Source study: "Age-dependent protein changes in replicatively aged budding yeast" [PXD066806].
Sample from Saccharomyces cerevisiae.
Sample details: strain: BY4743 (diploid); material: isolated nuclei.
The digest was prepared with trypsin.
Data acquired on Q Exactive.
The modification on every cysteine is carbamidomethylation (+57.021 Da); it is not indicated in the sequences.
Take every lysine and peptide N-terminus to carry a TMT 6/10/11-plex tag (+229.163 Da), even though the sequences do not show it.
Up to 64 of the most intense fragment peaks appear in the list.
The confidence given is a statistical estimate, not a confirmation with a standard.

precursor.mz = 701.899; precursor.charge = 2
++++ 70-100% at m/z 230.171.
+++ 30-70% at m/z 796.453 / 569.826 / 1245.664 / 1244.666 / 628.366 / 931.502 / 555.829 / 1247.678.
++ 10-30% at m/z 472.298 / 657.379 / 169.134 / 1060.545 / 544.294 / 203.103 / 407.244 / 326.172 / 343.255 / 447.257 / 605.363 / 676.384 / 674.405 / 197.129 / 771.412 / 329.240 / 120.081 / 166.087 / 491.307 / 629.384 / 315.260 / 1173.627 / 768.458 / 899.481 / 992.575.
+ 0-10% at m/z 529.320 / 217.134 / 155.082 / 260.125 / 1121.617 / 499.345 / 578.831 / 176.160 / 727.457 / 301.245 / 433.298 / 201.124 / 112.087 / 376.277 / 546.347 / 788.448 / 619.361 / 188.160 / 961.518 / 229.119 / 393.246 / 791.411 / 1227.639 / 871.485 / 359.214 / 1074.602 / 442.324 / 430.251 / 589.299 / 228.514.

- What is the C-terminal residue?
  Phenylalanine, F.

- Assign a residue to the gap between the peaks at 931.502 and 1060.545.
  Peak-to-peak difference 129.043; matches glutamate (E), residue mass 129.043.

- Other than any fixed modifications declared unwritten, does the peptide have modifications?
  No.

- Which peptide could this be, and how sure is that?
  IEGQRPVEVF
Chance of being right: 0.99

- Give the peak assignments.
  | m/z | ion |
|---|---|
| 112.087 | immonium R-NH3 |
| 120.081 | immonium F |
| 166.087 | y1 |
| 230.171 | tag ion |
| 315.260 | a1 |
| 326.172 | int(PVE) |
| 343.255 | b1 |
| 407.244 | b5²⁺ |
| 447.257 | b6-NH3²⁺ |
| 472.298 | b2 |
| 529.320 | b3 |
| 569.826 | b8²⁺ |
| 619.361 | b9²⁺ |
| 629.384 | a4 |
| 657.379 | b4 |
| 796.453 | b5-NH3 |
| 931.502 | y8 |
| 992.575 | b7-NH3 |
| 1060.545 | y9 |
| 1121.617 | b8-NH3 |

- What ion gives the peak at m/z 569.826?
  m/z: 569.826 | Ion: b8²⁺ | Description: the first 8 residues (IEGQRPVE), charge 2+

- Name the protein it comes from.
  Small COPII coat GTPase SAR1 (SAR1, P20606), residues 160 to 169.